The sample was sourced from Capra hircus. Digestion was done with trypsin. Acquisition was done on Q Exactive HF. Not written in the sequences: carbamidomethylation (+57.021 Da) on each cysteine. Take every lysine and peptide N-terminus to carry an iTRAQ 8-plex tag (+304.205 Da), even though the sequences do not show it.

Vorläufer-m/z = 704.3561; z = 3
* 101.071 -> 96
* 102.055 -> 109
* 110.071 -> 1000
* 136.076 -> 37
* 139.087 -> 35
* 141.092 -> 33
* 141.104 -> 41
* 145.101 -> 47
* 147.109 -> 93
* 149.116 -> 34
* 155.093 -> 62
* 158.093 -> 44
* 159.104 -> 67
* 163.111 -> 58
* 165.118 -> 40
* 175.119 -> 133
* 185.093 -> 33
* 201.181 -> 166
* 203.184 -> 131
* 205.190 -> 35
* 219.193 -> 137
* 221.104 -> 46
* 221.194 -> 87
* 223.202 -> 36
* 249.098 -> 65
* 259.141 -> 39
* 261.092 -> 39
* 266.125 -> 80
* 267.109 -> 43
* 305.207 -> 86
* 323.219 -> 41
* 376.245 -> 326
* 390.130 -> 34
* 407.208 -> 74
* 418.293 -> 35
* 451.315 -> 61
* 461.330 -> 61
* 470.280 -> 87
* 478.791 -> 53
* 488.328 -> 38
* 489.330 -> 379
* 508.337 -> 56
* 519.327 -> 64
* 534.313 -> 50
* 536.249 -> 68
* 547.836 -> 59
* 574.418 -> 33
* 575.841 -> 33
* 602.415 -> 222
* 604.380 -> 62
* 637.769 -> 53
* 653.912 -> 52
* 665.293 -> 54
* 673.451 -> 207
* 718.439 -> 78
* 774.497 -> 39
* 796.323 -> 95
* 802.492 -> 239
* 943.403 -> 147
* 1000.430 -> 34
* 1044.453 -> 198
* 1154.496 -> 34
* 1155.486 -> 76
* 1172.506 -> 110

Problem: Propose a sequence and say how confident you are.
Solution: ALIAEHQTFMEEMTR
Est. probability: 99%

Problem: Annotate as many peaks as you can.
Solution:
mz,ion
110.07,H immonium
489.33,b2+
376.25,b1+
802.49,b5+
602.42,b3+
673.45,b4+
1044.45,y8+
943.40,y7+
175.12,y1+
1172.51,y9+
102.06,E immonium
101.07,Q immonium
796.32,y6+
470.28,b6++
266.13,int(HQ)
1155.49,y9-NH3+
407.21,y3+
536.25,y4+
249.10,int(EH-H2O)
461.33,a2+
665.29,y5+
534.31,b7++
158.09,y1-NH3+
267.11,int(EH)
259.14,y2-NH3+
261.09,int(ME)
774.50,a5+
390.13,int(MEE)
1154.50,y9-H2O+
574.42,a3+
575.84,b8-H2O++

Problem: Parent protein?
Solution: Dystonin (DST, A0A452G6L7), residues 6997 to 7011 (shared; other genes: 11).

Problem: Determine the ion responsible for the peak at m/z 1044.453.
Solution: That's y8+ at m/z 1044.453, in other words the last 8 residues (TFMEEMTR), charge 1+.

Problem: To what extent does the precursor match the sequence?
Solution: That is an error of -1.4 ppm, since the calculated m/z is 704.3571.